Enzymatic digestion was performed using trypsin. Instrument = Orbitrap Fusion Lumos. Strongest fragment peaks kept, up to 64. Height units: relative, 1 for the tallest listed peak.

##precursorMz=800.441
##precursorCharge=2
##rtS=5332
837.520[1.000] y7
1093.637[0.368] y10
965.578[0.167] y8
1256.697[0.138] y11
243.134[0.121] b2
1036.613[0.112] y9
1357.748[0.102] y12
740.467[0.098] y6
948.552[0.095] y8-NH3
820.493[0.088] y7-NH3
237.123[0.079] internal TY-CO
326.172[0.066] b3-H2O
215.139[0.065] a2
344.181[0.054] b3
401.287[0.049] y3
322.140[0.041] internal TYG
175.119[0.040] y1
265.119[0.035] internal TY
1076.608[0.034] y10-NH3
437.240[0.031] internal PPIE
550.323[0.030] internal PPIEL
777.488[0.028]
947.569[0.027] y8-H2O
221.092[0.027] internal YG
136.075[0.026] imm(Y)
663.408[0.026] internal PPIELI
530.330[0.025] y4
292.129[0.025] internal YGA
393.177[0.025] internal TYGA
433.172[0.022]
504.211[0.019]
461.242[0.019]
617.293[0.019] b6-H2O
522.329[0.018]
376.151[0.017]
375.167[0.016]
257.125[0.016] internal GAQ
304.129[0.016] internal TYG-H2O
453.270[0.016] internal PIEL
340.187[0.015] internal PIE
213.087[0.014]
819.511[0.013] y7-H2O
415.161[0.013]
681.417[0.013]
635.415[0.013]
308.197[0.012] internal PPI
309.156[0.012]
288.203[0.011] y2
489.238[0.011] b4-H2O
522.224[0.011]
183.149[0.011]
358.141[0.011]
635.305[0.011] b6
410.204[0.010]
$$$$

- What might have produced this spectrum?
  {"LETYGAQPPIELIR": "high"}

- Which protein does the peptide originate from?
  AAA+ ATPase domain-containing protein (g.12334, A0A1B6F3E5, Cuerna arida), residues 2181 to 2194.

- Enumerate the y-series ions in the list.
  y1, y2, y3, y4, y6, y7, y8, y9, y10, y11 and y12.

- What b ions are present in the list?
  b2, b3 and b6.

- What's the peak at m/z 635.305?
  Ion: b6. m/z: 635.305. Corresponds to the first 6 residues (LETYGA), charge 1+.